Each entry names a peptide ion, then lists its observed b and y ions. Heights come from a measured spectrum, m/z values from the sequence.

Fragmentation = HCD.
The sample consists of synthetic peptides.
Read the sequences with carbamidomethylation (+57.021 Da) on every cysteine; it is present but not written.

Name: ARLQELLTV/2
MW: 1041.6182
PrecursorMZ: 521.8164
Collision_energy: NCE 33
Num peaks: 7
118.086 57 y1+
219.134 85 y2+
463.277 15 b8++
598.331 85 b5+
711.415 95 b6+
824.499 100 b7+
925.547 21 b8+

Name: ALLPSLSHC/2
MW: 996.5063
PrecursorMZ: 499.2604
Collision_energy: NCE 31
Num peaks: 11
179.048 3 y1+
185.128 59 b2+
298.213 6 b3+
316.107 21 y2+
350.658 42 y6++
403.139 13 y3+
407.200 6 y7++
516.224 7 y4+
603.255 21 y5+
700.308 100 y6+
813.392 10 y7+

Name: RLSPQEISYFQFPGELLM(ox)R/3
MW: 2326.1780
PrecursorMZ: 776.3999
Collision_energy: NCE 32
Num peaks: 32
175.119 6 y1+
270.192 3 b2+
291.672 3 b5++
322.154 4 y2+
356.193 7 b6++
357.224 8 b3+
412.735 4 b7++
416.223 45 y7++
435.238 5 y3+
456.251 9 b8++
489.758 9 y8++
537.783 1 b9++
548.323 9 y4+
582.336 14 b5+
611.317 3 b10++
675.346 2 b11++
677.365 4 y5+
711.378 40 b6+
734.387 20 y6+
748.880 7 b12++
824.462 22 b7+
831.439 100 y7+
911.495 28 b8+
978.508 24 y8+
1074.558 46 b9+
1106.566 10 y9+
1221.626 18 b10+
1253.635 5 y10+
1349.685 22 b11+
1416.698 1 y11+
1496.753 10 b12+
1503.730 2 y12+

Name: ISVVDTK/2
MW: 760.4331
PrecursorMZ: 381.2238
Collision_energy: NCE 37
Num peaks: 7
147.113 29 y1+
201.123 10 b2+
248.160 100 y2+
363.187 35 y3+
462.256 22 y4+
561.324 8 y5+
648.356 17 y6+

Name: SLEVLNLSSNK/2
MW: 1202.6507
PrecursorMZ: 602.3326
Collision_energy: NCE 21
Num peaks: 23
147.113 4 y1+
201.123 100 b2+
261.156 7 y2+
330.166 83 b3+
331.677 1 y6++
348.188 24 y3+
388.219 3 y7++
429.234 53 b4+
435.220 45 y4+
437.753 2 y8++
502.275 30 y9++
542.318 22 b5+
548.304 19 y5+
558.817 7 y10++
656.361 8 b6+
662.347 71 y6+
769.445 13 b7+
775.431 95 y7+
856.477 6 b8+
874.499 69 y8+
943.509 1 b9+
1003.542 97 y9+
1057.552 1 b10+

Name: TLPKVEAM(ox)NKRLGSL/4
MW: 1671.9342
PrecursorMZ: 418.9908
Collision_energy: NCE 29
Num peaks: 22
132.102 5 y1+
215.139 11 b2+
219.134 2 y2+
276.155 1 y3+
337.221 1 y6++
389.239 1 y4+
394.243 1 y7++
428.908 1 b11+++
454.590 5 y12+++
467.761 1 y8++
486.941 100 y13+++
503.279 9 y9++
524.636 3 y14+++
545.341 4 y5+
567.800 11 y10++
617.335 46 y11++
681.382 28 y12++
729.909 2 y13++
787.478 3 y7+
934.514 1 y8+
1005.551 1 y9+
1134.594 1 y10+

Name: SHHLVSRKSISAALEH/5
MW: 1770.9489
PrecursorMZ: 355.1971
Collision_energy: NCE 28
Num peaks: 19
156.077 100 y1+
181.582 2 b3++
199.605 5 y3++
225.098 36 b2+
235.124 3 y4++
238.124 1 b4++
285.119 22 y2+
287.658 1 b5++
362.157 15 b3+
382.556 4 b10+++
398.203 30 y3+
411.567 2 b11+++
435.246 5 b12+++
469.241 11 y4+
475.241 6 b4+
516.789 4 b9++
573.331 3 b10++
574.310 2 b5+
652.365 1 b12++

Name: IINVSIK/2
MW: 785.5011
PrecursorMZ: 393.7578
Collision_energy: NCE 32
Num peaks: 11
147.113 22 y1+
227.175 13 b2+
260.197 21 y2+
337.216 1 y6++
341.218 4 b3+
347.229 52 y3+
440.287 1 b4+
446.297 16 y4+
527.319 2 b5+
560.340 100 y5+
673.424 57 y6+

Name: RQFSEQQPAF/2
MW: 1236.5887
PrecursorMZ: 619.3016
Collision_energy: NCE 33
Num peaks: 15
166.086 10 y1+
237.123 12 y2+
285.167 5 b2+
324.659 3 b5++
334.176 52 y3+
388.688 9 b6++
432.235 11 b3+
452.717 10 b7++
462.235 1 y4+
501.244 6 b8++
519.267 11 b4+
648.310 35 b5+
776.369 37 b6+
904.427 100 b7+
1072.517 4 b9+

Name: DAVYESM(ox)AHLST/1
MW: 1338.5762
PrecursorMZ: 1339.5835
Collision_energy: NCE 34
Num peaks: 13
187.071 12 b2+
286.140 57 b3+
320.182 5 y3+
449.203 23 b4+
457.241 100 y4+
528.278 31 y5+
578.246 23 b5+
665.278 17 b6+
675.313 9 y6+
762.345 13 y7+
812.313 6 b7+
883.350 14 b8+
1020.409 25 b9+

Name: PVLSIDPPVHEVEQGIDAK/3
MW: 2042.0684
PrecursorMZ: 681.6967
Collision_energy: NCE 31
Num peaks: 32
147.113 3 y1+
197.128 27 b2+
218.150 10 y2+
310.213 9 b3+
333.177 4 y3+
397.245 5 b4+
446.261 1 y4+
503.282 2 y5+
510.329 1 b5+
528.298 1 b10++
563.280 5 y10++
592.819 1 b11++
612.815 1 y11++
625.356 11 b6+
631.341 2 y6+
661.341 4 y12++
709.867 100 y13++
722.408 1 b7+
760.384 2 y7+
767.381 4 y14++
823.923 2 y15++
859.452 4 y8+
867.439 10 y16++
918.529 1 b9+
923.981 16 y17++
973.515 4 y18++
988.495 4 y9+
1125.553 3 y10+
1224.622 1 y11+
1321.675 2 y12+
1418.727 3 y13+
1533.754 1 y14+

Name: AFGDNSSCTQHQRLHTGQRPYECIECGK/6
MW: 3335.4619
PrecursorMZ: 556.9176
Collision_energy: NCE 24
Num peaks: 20
147.113 9 y1+
204.134 13 y2+
219.113 100 b2+
247.107 4 y4++
276.134 10 b3+
303.649 6 y5++
364.165 49 y3+
383.665 5 y6++
391.161 16 b4+
493.208 85 y4+
505.204 24 b5+
533.241 11 y13+++
592.236 12 b6+
606.292 33 y5+
614.276 42 b16+++
633.283 4 b17+++
656.295 8 y10++
711.342 8 y17+++
757.029 6 y18+++
799.359 6 y13++